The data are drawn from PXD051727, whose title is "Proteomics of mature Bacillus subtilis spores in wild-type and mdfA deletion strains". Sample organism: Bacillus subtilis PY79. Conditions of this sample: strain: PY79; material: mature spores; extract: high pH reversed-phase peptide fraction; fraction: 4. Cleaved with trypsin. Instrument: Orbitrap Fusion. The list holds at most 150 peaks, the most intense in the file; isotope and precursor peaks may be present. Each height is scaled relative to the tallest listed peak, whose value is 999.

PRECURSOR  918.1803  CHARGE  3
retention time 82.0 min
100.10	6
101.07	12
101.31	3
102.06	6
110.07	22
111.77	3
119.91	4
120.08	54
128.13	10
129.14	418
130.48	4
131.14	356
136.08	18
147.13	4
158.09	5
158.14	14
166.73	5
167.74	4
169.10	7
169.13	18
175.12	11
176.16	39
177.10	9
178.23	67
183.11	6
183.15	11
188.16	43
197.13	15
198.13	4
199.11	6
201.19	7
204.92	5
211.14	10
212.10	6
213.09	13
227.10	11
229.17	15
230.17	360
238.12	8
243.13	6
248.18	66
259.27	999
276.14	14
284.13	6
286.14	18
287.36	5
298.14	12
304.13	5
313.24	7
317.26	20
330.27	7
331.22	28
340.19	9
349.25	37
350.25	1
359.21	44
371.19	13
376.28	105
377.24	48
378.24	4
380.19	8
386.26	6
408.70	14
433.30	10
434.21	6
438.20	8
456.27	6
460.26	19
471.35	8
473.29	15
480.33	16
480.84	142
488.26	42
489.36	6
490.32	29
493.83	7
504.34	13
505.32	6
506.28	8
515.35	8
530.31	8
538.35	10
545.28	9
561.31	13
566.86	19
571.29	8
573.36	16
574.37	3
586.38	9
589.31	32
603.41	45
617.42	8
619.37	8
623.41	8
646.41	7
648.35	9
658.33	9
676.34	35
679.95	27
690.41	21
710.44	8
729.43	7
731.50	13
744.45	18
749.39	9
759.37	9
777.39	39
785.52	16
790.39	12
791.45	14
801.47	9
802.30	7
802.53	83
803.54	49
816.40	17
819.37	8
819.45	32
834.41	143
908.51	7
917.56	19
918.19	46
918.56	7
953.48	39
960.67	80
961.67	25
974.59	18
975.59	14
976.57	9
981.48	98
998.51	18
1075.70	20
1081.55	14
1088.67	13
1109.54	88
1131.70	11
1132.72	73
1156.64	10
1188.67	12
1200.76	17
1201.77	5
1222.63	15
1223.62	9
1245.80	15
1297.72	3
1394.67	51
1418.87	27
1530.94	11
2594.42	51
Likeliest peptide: [+229.1629]-EETSTGFQLGDLIGDK[+229.1629]LNK[+229.1629]
Confidence: 0.99
Modified residues: a TMT 6/10/11-plex tag on the N-terminus, a TMT 6/10/11-plex tag on K16 and a TMT 6/10/11-plex tag on K19
Molecular formula: C113[13C]12H205N26[15N]3O39
Theoretical neutral mass: 2751.5263 Da
Error: -2.6 ppm
Bond coverage: 17 of 18
Protein match: Small ribosomal subunit protein bS1 homolog (ypfD, P38494)
Taxon: Bacillus subtilis
Neutral mass: 2751.519 Da
Residues the ladder does not order: G10-D11
Peak labels: 101.07 = imm(Q), 102.06 = imm(E), 120.08 = imm(F), 128.13 = reporter ion, 129.14 = reporter ion, 131.14 = reporter ion, 230.17 = cleaved tag, 286.14 = LGD internal, 331.22 = a(1), 359.21 = b(1), 376.28 = y(1), 434.21 = TGFQ internal, 460.26 = a(2), 473.29 = y(2)-NH3, 480.84 = y(4) 2+, 488.26 = b(2), 490.32 = y(2), 530.31 = GDK[+229.1629] internal, 538.35 = y(5) 2+, 561.31 = a(3), 566.86 = y(6) 2+, 571.29 = b(3)-H2O, 586.38 = y(3)-NH3, 589.31 = b(3), 603.41 = y(3), 623.41 = y(7) 2+, 648.35 = a(4), 658.33 = b(4)-H2O, 676.34 = b(4), 679.95 = y(8) 2+, 749.39 = a(5), 759.37 = b(5)-H2O, 777.39 = b(5), 816.40 = b(6)-H2O, 834.41 = b(6), 918.19 = precursor 3+, 953.48 = a(7), 960.67 = y(4), 961.67 = y(4) isotope, 981.48 = b(7), 1075.70 = y(5), 1081.55 = a(8), 1109.54 = b(8), 1132.72 = y(6), 1188.67 = y(18)-H2O 2+, 1222.63 = b(9), 1245.80 = y(7), 1394.67 = b(11), 1530.94 = y(10)